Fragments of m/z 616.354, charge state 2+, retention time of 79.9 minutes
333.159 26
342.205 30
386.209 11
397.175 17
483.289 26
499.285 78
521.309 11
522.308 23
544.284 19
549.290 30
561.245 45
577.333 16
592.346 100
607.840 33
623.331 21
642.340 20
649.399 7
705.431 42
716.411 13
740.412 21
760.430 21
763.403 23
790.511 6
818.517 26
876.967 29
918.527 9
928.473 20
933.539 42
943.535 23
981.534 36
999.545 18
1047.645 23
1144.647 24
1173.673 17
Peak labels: [(521.309, "y4"), (592.346, "y5"), (705.431, "y6"), (818.517, "y7"), (933.539, "y8"), (397.175, "b4-NH3"), (607.840, "p-NH3^2"), (333.159, "int ANF"), (342.205, "int LDL")]
Likeliest peptide: ANLDLIANFLK (confident, 99%)
Formula: C57H94N14O16 | Explained intensity: 36% | Bond coverage: 5 of 10 | Taxon: Flavobacterium johnsoniae | Measured neutral mass: 1230.693 Da | Residues the ladder does not order: A1-L3, N8-K11

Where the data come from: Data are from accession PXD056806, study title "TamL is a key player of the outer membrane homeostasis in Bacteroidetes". Sample from Flavobacterium johnsoniae. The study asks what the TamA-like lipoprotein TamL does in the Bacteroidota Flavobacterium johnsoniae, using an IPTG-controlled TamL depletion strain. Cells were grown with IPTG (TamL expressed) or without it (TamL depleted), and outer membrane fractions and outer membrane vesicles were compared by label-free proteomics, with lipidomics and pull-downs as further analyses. Proteins were subjected to digestion with trypsin. The experiment used timsTOF Pro as its mass spectrometer.